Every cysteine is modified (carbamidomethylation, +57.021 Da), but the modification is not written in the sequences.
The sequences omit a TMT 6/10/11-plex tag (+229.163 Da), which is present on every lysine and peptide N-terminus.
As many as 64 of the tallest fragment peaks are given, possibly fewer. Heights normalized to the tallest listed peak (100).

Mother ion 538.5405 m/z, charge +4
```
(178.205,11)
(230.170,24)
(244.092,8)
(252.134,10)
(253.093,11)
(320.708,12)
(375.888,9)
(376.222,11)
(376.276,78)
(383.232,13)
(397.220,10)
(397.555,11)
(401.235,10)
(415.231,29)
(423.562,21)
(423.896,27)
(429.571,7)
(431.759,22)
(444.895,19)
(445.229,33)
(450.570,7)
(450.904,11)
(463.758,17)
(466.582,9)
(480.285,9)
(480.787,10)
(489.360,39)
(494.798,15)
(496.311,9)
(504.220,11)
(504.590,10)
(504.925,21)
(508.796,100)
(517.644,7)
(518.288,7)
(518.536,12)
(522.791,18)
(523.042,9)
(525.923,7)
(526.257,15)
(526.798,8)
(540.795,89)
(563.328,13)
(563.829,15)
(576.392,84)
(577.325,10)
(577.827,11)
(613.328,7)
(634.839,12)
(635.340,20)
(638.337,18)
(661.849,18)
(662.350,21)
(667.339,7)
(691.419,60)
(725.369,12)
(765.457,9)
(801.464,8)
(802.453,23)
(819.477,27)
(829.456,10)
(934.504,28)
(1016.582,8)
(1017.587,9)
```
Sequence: RPM[+15.9949]QAPPGHDQDSLK
Estimated confidence: firm
Molecular formula: C86[13C]8H153N25[15N]2O28S
Intensity explained: 53%
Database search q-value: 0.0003
Protein match: Golgi-associated PDZ and coiled-coil motif-containing protein (Gopc, Q8BH60)
Protein positions: 265-279
Organism: Mus musculus
Measured neutral mass: 2150.133 Da
Peak labels: cleaved tag (230.170), int. DQ (244.092), int. PPG (252.134), int. HD (253.093), y1 (376.276), y5-H2O++ (401.235), b5++ (415.231), b10+++ (444.895), b6++ (463.758), y2 (489.360), int. PPGHD (504.220), b12+++ (525.923), b8++ (540.795), y3 (576.392), y9++ (613.328), y10++ (661.849), y10++ 13C (662.350), y4 (691.419), b5-CH4SO (765.457), y5-H2O (801.464), y5-NH3 (802.453), y5 (819.477), b5 (829.456), y6 (934.504), b8-CH4SO (1016.582), b8-CH4SO 13C (1017.587)

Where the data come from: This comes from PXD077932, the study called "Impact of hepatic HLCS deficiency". Sample origin: Mus musculus. Protease for the digest: trypsin. Mass spectrometer Orbitrap Fusion Lumos, fragmentation HCD.